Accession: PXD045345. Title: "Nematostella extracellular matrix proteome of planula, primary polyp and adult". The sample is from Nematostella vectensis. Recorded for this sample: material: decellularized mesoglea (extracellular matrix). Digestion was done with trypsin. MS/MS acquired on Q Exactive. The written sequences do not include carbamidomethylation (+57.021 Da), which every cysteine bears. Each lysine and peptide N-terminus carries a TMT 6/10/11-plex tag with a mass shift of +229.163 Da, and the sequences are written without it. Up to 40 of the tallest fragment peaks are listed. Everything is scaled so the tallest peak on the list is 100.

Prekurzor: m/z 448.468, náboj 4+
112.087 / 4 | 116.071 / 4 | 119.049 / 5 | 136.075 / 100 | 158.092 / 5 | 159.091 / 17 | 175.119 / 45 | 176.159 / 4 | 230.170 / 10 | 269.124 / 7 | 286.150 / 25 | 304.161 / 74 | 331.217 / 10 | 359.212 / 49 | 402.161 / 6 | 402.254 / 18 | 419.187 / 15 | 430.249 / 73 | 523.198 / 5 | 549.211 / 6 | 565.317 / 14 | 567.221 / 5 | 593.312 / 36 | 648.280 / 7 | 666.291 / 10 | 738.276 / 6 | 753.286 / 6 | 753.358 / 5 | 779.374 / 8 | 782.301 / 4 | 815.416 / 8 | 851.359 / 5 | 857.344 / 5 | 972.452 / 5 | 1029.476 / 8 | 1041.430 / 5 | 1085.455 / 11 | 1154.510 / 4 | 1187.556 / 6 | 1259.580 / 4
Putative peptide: EAYIVETWIDER and a calcium ion in place of two protons (+37.947 Da), position not fixed by the fragments
Estimated confidence: high, 90%
Next best: none in contention
Source protein: Spectrin beta chain (NEMVEDRAFT_v1g165235, A7S1C0)
Location: 830-841
Neutral mass: 1789.843 Da
Fragment annotation:
mz,ion
175.119,y1
304.161,y2
419.187,y3
1085.455,y8
359.212,b1
430.249,b2
593.312,b3
972.452,b6
1259.580,b8
158.092,y1-NH3
286.150,y2-H2O
402.161,y3-NH3
331.217,a1
402.254,a2
565.317,a3
112.087,imm(R-NH3)
136.075,imm(Y)
159.091,imm(W)
230.170,tag ion